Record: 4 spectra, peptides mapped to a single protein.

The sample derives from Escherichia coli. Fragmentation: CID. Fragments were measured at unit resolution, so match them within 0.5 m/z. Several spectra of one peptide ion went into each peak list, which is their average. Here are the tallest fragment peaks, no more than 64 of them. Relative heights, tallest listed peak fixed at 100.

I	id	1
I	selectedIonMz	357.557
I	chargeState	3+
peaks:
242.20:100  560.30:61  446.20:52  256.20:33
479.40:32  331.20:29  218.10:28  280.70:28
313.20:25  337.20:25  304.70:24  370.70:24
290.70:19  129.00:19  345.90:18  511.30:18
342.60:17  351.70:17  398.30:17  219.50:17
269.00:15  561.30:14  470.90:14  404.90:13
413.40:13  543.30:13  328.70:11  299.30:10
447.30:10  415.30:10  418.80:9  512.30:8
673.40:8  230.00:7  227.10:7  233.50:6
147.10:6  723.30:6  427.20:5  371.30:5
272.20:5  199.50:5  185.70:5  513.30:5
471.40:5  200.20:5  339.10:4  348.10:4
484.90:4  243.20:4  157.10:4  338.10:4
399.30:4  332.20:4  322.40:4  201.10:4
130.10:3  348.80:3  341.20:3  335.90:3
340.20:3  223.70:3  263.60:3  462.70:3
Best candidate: LKGVLNDLAK [very high]
What each peak is:
y1 147.10
y2 218.10
y3 331.20
y4 446.20
y5 560.30
y5++ 280.70
y6 673.40
y6++ 337.20
y8++ 415.30
y9++ 479.40
b2 242.20
b3 299.30
b4 398.30
b5 511.30
b5++ 256.20
b7++ 370.70
b8++ 427.20
b9++ 462.70
b6++ or y3-H2O 313.20
prec-H2O+++ 351.70
b4 isotope 399.30
y4 isotope 447.30
y5 isotope 561.30

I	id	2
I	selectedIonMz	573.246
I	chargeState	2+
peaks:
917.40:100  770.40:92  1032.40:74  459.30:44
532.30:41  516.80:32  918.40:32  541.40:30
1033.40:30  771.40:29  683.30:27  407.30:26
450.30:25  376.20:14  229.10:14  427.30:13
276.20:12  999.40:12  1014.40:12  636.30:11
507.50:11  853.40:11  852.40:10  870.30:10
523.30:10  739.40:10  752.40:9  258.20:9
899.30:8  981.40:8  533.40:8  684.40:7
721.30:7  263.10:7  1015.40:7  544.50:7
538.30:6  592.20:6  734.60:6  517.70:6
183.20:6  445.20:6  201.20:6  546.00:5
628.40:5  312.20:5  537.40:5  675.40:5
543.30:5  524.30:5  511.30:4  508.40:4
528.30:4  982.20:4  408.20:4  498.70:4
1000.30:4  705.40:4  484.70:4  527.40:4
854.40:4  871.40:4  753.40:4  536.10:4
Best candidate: IDM[Oxidation]SEFMEK [very high]
What each peak is:
y2 276.20
y3 407.30
y5 683.30
y6 770.40
y7 917.40
y7++ 459.30
y8 1032.40
y8++ 516.80
b2 229.10
b3 376.20
b5 592.20
b6 739.40
b7 870.30
b8 999.40
y2-H2O 258.20
y6-H2O 752.40
y7-H2O 899.30
y7-H2O++ 450.30
y8-H2O 1014.40
b4-H2O 445.20
b6-H2O 721.30
b7-H2O 852.40
b8-H2O 981.40
a2 201.20
y3 isotope 408.20
y5 isotope 684.40
y6 isotope 771.40
b7 isotope 871.40
y7 isotope 918.40
b8 isotope 1000.30
y8 isotope 1033.40

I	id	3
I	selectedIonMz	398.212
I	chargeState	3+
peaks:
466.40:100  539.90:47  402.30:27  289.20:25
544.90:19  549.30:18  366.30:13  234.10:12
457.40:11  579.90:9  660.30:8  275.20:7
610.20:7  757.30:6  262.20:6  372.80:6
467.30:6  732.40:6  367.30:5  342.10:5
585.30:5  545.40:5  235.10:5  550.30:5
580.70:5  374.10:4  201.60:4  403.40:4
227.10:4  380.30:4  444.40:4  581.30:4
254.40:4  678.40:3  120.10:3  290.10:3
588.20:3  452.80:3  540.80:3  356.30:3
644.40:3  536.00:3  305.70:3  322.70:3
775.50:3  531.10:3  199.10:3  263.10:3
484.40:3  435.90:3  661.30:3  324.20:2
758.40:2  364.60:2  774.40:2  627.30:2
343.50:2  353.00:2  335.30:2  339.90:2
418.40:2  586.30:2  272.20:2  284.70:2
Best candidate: NFRPEFINR [very high]
What each peak is:
y2 289.20
y3 402.30
y4 549.30
y5 678.40
y6 775.50
y7++ 466.40
y8++ 539.90
b2 262.20
b3 418.40
b5 644.40
y7-H2O++ 457.40
a2 234.10
imm. F 120.10
y3 isotope 403.40
y4 isotope 550.30

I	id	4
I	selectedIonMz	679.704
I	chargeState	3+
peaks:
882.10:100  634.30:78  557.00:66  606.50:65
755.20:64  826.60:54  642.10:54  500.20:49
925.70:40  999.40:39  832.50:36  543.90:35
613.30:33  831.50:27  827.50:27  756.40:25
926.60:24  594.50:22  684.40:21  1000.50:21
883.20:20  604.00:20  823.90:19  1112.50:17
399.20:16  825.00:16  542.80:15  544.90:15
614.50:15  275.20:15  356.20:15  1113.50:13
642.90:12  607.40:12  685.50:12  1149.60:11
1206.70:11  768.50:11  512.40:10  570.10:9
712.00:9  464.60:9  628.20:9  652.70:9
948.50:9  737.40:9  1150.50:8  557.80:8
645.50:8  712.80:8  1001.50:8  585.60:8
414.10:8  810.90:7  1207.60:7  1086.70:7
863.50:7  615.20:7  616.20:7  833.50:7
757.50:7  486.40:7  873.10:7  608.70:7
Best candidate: HHVQITDPAIVAAATLSHR [very high]
What each peak is:
y3 399.20
y4 512.40
y5 613.30
y6 684.40
y7 755.20
y8 826.60
y9 925.70
y12 1206.70
y12++ 604.00
y14++ 712.00
y15++ 768.50
y16++ 832.50
y17++ 882.10
y18+++ 634.30
b2 275.20
b5 615.20
b7 831.50
b9 999.40
b9++ 500.20
b10 1112.50
b10++ 557.00
b11++ 606.50
b12++ 642.10
b17++ 863.50
y7-H2O 737.40
y17-H2O++ 873.10
b3-H2O 356.20
b16-H2O++ 810.90
y6 isotope 685.50
y8 isotope 827.50
y9 isotope 926.60
b9 isotope 1000.50
b10 isotope 1113.50
y12 isotope 1207.60

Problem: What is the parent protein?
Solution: Chaperone protein ClpB (clpB, P63284).

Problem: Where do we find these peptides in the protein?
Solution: LKGVLNDLAK (259-268), HHVQITDPAIVAAATLSHR (361-379), IDMSEFMEK (632-640), NFRPEFINR (748-756).

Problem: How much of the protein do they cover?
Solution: A total of 47 of 857 residues (5%).